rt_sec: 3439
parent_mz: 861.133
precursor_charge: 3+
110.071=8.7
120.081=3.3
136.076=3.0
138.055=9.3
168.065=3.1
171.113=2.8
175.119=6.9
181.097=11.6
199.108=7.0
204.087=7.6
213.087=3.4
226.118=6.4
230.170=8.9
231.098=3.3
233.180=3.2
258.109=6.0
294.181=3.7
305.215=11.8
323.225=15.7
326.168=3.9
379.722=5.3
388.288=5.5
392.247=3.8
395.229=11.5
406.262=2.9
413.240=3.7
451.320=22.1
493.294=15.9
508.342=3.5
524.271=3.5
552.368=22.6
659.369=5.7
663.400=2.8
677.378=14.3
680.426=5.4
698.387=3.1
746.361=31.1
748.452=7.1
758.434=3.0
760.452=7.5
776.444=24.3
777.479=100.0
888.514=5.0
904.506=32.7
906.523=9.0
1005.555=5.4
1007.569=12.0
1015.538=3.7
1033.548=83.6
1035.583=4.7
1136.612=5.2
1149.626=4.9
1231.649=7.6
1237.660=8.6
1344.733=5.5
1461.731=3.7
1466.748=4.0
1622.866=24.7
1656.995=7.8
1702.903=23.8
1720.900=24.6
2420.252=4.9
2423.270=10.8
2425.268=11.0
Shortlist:
1. (+304.21)-STPSVQEPTLTETEPQTK(+304.21) (confident, 99%)
Modified residues: a TMTpro tag on the N-terminus and a TMTpro tag on K18
Formula: C99[13C]14H187N23[15N]4O40
Intensity explained: 64%
Bond coverage: 15 of 17
Protein's organism: Rattus norvegicus
Peptide ends: one end was not made by the enzyme
Annotation: internal-TP-CO 171.11, internal-TP-H2O 181.10, internal-TP 199.11, internal-TE-H2O 213.09, internal-PQ 226.12, internal-TE 231.10, internal-QE 258.11, intact tag 305.22, b1 392.25, internal-PTLT 413.24, y1 451.32, b2 493.29, y2 552.37, b4-H2O 659.37, y3-NH3 663.40, b4 677.38, y3 680.43, a5 748.45, b5-H2O 758.43, y4-NH3 760.45, b5 776.44, y4 777.48, y5-H2O 888.51, b6 904.51, y5 906.52, a7 1005.56, y6 1007.57, b7-H2O 1015.54, b7 1033.55, y7 1136.61, b9 1231.65, y8 1237.66, b10 1344.73

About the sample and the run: Organism(s): Rattus norvegicus. Experimental condition: material: hippocampus; time: young adult (8 weeks old at start); tmt mix: ethanol gavage and water gavage rats; fraction: 16. Peptides were produced with trypsin as the protease. Measured on Q Exactive HF.